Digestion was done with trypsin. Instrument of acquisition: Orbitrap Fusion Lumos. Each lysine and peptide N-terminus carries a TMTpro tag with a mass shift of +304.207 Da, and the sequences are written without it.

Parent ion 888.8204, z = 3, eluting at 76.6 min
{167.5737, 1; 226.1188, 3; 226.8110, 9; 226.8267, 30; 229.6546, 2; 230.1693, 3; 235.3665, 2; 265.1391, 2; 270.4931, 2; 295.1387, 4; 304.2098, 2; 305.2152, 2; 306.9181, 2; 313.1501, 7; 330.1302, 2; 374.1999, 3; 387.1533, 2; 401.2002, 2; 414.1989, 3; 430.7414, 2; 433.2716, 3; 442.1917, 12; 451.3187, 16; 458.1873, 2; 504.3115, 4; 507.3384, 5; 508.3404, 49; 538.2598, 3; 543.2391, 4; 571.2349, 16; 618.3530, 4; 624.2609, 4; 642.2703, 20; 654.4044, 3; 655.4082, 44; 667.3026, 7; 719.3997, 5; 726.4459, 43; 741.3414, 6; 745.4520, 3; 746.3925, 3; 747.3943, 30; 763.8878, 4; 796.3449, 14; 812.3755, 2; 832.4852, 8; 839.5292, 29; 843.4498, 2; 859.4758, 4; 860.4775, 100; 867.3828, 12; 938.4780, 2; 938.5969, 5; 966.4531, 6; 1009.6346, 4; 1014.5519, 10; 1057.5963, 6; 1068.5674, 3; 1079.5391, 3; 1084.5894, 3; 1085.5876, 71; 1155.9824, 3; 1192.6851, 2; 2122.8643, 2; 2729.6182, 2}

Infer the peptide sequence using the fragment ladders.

The neutral mass calculated from the precursor m/z 888.8204 and charge 3+ is 2663.439 Da.

Start at 19.018 (water plus a proton) and follow the y series from the C-terminus:
y1 451.3187: +432.3009 = K(+304.21)
y2 508.3404: +57.0217 = G
y3 655.4082: +147.0678 = F
y4 726.4459: +71.0377 = A
y5 839.5292: +113.0833 = L/I
y6 938.5969: +99.0677 = V
y7 1009.6346: +71.0377 = A
Gap between the last y ion and the whole peptide (MH+): 1654.81 = a gap (residues unknown)

Take a proton (1.007) as the start and read the b series from the N-terminus:
b1 433.2716: +432.2643 = Q with the terminal +304.21
b2 504.3115: +71.0399 = A
b3 618.3530: +114.0415 = N
b4 747.3943: +129.0413 = E
b5 860.4775: +113.0832 = L/I
b7 1014.5519: +154.0744 = possibly G + P (order not shown)
b8 1085.5876: +71.0357 = A

Given the precursor mass, the b ion at 1085.5876 and the y ion at 1009.6346 break bonds that are 570.23 apart: a gap (residues unknown)

Result: QANEL<154.0744>A<570.23>AVLAFGK, incomplete where a mass is shown. Leu and Ile weigh the same, so both are written L.

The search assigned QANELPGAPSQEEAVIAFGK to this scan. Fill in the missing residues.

Gap 154.0744 -> PG (154.074)
Gap 570.23 -> PSQEE (570.229)
Calculated mass 2663.442 Da; observed 2663.439 Da.

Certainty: very strong
Assigned peaks: 451.3187 y1, 508.3404 y2, 655.4082 y3, 726.4459 y4, 839.5292 y5, 938.5969 y6, 1009.6346 y7, 433.2716 b1, 504.3115 b2, 618.3530 b3, 747.3943 b4, 860.4775 b5, 1014.5519 b7, 1085.5876 b8, 843.4498 b5-NH3, 1068.5674 b8-NH3, 719.3997 a4, 832.4852 a5, 1057.5963 a8, 226.1188 int. PGA, 295.1387 int. PSQ-H2O, 313.1501 int. PSQ, 330.1302 int. EEA, 387.1533 int. QEE, 442.1917 int. PSQE, 458.1873 int. QEEA, 538.2598 int. PGAPSQ, 571.2349 int. PSQEE, 642.2703 int. PSQEEA, 305.2152 tag ion